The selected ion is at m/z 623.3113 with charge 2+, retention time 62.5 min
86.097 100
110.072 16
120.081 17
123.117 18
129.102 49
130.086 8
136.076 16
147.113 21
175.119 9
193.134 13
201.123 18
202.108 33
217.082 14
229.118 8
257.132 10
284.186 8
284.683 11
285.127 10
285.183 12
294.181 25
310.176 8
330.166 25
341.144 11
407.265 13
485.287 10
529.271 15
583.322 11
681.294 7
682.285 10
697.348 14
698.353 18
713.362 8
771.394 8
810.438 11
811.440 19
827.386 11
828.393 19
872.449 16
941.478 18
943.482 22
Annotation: 86.097 [imm. L/I], 175.119 [y1], 285.127 [b2-H2O], 310.176 [b3-CH4SO], 529.271 [y4], 771.394 [y6], 872.449 [y7], 943.482 [y8]
Suggested sequence: [+42.0106]-M[+15.9949]LATLEPEQR (likely, 70%) or other (long shot, 30%)
Observed mass: 1244.608 Da

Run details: The material is from Mus musculus. The proteins were cleaved with trypsin. Ion dissociation was performed by HCD.